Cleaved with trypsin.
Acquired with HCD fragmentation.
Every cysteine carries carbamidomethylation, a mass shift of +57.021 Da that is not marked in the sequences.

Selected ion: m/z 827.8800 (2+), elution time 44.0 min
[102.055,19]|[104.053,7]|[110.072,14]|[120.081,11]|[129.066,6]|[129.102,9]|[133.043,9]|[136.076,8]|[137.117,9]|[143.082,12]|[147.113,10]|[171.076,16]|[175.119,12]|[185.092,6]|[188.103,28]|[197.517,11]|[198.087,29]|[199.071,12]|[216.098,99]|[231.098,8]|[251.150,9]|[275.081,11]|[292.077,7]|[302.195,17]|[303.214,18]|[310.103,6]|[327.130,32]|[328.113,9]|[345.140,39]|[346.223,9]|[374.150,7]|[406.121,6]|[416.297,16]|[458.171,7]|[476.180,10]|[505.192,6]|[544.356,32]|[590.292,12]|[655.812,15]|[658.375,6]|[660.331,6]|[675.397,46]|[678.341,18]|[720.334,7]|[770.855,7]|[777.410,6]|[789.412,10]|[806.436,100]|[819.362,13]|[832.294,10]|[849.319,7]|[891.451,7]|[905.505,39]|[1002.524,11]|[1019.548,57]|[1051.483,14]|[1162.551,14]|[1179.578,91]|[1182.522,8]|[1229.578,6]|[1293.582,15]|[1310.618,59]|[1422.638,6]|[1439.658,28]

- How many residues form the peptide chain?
  13 residues long.

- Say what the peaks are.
  - 147.113: y1 +K
- 303.214: y2 +R
- 416.297: y3 +L
- 544.356: y4 +Q
- 675.397: y5 +M
- 806.436: y6 +M
- 905.505: y7 +V
- 1019.548: y8 +N
- 1179.578: y9 +C
- 590.292: y9++
- 1310.618: y10 +M
- 655.812: y10++
- 1439.658: y11 +E
- 720.334: y11++
- 770.855: y12++ +T
- 216.098: b2 +NT
- 345.140: b3 +E
- 476.180: b4 +M
- 849.319: b7 +CNV
- 129.102: y1-H2O
- 658.375: y5-NH3
- 789.412: y6-NH3
- 1002.524: y8-NH3
- 1162.551: y9-NH3
- 1293.582: y10-NH3
- 1422.638: y11-NH3
- 198.087: b2-H2O
- 199.071: b2-NH3
- 327.130: b3-H2O
- 328.113: b3-NH3
- 458.171: b4-H2O
- 832.294: b7-NH3
- 188.103: a2
- 819.362: parent-NH3++
- 231.098: int(TE)
- 275.081: int(CN)
- 292.077: int(MC)
- 374.150: int(CNV)
- 406.121: int(MCN)
- 505.192: int(MCNV)
- 102.055: imm. E
- 104.053: imm. M
- 133.043: imm. C(cam)

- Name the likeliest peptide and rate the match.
    NTEMCNVMMQLRK (prob. 0.99)

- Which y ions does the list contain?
  y1, y2, y3, y4, y5, y6, y7, y8, y9, y10, y11 and y12.